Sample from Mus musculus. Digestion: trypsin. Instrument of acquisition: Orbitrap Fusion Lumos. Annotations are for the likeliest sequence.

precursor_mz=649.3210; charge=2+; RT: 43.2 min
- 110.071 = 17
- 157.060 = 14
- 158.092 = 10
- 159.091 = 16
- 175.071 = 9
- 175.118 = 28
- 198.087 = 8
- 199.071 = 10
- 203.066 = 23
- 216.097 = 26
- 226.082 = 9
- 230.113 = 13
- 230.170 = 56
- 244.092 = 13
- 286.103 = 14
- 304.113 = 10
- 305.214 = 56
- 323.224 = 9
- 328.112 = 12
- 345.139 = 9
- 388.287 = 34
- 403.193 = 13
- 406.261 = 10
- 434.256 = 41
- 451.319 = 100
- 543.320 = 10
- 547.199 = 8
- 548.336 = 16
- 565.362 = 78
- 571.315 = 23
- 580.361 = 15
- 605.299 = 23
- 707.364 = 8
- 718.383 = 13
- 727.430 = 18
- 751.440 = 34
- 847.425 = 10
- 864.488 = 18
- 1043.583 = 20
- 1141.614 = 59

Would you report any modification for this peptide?
Yes, this peptide carries a TMTpro tag on K8.

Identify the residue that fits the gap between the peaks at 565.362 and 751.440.
Measured gap 186.078 versus residue mass 186.079: a match to tryptophan (W).

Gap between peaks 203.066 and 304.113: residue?
They sit 101.047 apart, and that matches threonine (T) (residue mass 101.048).

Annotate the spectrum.
  451.319 y1+
  565.362 y2+
  751.440 y3+
  203.066 b2+
  304.113 b3+
  547.199 b5+
  548.336 y2-NH3+
  286.103 b3-H2O+
  175.071 a2+
  345.139 int. TNE
  159.091 imm W
  305.214 intact tag

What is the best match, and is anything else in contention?
SDTNEWNK(+304.21) [99%]

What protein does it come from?
Ankycorbin (Rai14, Q9EP71), residues 11 to 18.